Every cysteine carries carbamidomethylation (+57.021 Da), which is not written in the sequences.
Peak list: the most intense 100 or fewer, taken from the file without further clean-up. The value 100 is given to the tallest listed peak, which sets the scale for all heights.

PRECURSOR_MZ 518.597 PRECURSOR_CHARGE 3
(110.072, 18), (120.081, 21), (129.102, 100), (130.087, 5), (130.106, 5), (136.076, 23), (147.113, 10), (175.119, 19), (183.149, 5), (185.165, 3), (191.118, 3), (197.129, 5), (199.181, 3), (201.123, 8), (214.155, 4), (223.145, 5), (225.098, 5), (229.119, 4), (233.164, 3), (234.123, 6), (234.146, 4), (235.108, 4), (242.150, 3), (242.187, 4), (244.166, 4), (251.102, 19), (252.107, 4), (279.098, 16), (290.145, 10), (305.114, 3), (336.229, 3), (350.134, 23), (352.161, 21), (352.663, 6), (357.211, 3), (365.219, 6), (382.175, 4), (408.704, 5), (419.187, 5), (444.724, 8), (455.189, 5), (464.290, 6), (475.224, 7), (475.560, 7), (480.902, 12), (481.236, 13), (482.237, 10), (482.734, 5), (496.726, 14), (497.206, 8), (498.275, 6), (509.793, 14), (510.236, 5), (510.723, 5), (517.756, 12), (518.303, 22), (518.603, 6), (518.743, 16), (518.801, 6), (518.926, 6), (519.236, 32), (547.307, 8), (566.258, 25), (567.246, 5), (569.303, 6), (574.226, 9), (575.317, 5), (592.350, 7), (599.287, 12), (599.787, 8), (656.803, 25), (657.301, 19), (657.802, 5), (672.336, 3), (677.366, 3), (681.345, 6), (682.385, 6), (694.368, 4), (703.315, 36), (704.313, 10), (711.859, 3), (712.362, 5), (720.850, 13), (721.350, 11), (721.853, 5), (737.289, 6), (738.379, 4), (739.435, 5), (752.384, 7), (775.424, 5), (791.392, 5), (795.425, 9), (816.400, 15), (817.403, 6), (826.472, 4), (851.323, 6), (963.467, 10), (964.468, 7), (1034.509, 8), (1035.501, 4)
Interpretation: IKDYAFIHFEDR
Probability correct: 99%
Formula: C73H104N18O20
Theoretical neutral mass: 1552.7674 Da
Taxon: Psylliodes chrysocephalus
Peaks accounted for: 110.072 H immonium, 120.081 F immonium, 136.076 Y immonium, 175.119 y1, 242.187 b2, 290.145 y2, 350.134 int. DYA, 352.161 y5 2+, 352.663 y5 2+ M+1, 357.211 b3, 382.175 int. YAF, 408.704 y6 2+, 419.187 y3, 480.902 y11 3+, 481.236 y11 3+ M+1, 497.206 int. DYAF, 566.258 y4, 599.287 y9 2+, 599.787 y9 2+ M+1, 656.803 y10 2+, 657.301 y10 2+ M+1, 657.802 y10 2+ M+2, 703.315 y5, 704.313 y5 M+1, 720.850 y11 2+, 721.350 y11 2+ M+1, 721.853 y11 2+ M+2, 738.379 b6, 816.400 y6, 817.403 y6 M+1, 963.467 y7, 964.468 y7 M+1, 1034.509 y8
Likely interfering peptide: SHGYEYNIQVFAK [z=3] - 147.113 y1, 225.098 b2, 365.219 y3, 574.226 b5, 592.350 y5, 737.289 b6

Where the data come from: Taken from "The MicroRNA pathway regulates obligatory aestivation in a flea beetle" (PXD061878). The sample material stems from Psylliodes chrysocephalus. Sample details: material: whole body, adult females (pool of 4). Digestion enzyme: trypsin. Instrument: Q Exactive (fragmentation by HCD).